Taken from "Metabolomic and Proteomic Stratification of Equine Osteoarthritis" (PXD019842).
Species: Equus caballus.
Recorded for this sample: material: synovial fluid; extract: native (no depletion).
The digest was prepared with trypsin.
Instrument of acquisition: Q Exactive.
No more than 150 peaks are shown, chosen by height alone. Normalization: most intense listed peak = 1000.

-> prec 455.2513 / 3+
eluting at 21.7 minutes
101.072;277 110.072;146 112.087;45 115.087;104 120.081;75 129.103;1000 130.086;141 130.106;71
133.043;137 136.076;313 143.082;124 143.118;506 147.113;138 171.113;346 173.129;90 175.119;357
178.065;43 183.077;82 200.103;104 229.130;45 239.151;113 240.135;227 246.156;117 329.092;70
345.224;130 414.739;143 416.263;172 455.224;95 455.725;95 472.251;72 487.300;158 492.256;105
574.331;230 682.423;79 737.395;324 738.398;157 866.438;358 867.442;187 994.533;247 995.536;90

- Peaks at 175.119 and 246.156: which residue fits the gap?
  The gap equals 71.037 and corresponds to alanine (A), which has a residue mass of 71.037.

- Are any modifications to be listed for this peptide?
  The answer is no.

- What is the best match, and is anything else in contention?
  VAAQKEYSAAVAR [99%]

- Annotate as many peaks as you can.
  101.072  imm Q
112.087  imm R-NH3
115.087  internal AA-CO
136.076  imm Y
143.082  internal AA
143.118  a2
171.113  b2
175.119  y1
200.103  internal AQ
229.130  y2-NH3
246.156  y2
345.224  y3
416.263  y4
487.300  y5
574.331  y6
737.395  y7
738.398  y7 isotope
866.438  y8
867.442  y8 isotope
994.533  y9
995.536  y9 isotope

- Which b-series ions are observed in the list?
  b2.

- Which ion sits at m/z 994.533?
  m/z 994.533 is identified as y9, representing the last 9 residues (KEYSAAVAR), charge 1+.

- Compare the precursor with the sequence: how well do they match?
  Theoretical m/z = 455.2491, thus error = +4.8 ppm.

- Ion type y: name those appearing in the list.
  y1, y2, y3, y4, y5, y6, y7, y8 and y9.